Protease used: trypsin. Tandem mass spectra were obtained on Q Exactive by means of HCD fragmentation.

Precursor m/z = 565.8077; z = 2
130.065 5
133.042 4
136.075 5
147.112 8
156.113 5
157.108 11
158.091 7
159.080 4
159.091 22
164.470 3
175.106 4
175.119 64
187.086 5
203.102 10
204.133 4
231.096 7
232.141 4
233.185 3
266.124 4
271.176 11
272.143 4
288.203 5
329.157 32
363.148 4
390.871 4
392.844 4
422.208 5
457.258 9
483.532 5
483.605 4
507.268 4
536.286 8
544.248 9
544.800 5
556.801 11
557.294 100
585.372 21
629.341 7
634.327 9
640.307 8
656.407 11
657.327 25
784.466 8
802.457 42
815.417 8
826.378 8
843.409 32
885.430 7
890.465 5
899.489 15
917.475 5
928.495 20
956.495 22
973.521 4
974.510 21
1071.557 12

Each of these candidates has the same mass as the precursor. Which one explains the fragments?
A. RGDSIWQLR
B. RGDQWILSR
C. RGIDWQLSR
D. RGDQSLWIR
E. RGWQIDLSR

It is D, RGDQSLWIR. Matching b and y ions: 9 for A, 6 for B, 4 for C, 11 for D and 4 for E.

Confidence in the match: 99%
Fragment assignments:
* 157.11 = y1-H2O
* 158.09 = y1-NH3
* 159.09 = Imm-W
* 175.12 = y1
* 271.18 = y2-NH3
* 288.20 = y2
* 329.16 = b3
* 422.21 = b7 2+
* 457.26 = y3-NH3
* 544.25 = b5
* 556.80 = p-H2O 2+
* 557.29 = p-NH3 2+
* 629.34 = a6
* 640.31 = b6-NH3
* 657.33 = b6
* 802.46 = y6
* 815.42 = a7
* 826.38 = b7-NH3
* 843.41 = b7
* 917.48 = y7
* 928.50 = a8
* 956.50 = b8
* 974.51 = y8
Probably mixed in: TEDQAPSLIR [z=2] - b2 231.10, y5 585.37, y6 656.41, y7 784.47, y8 899.49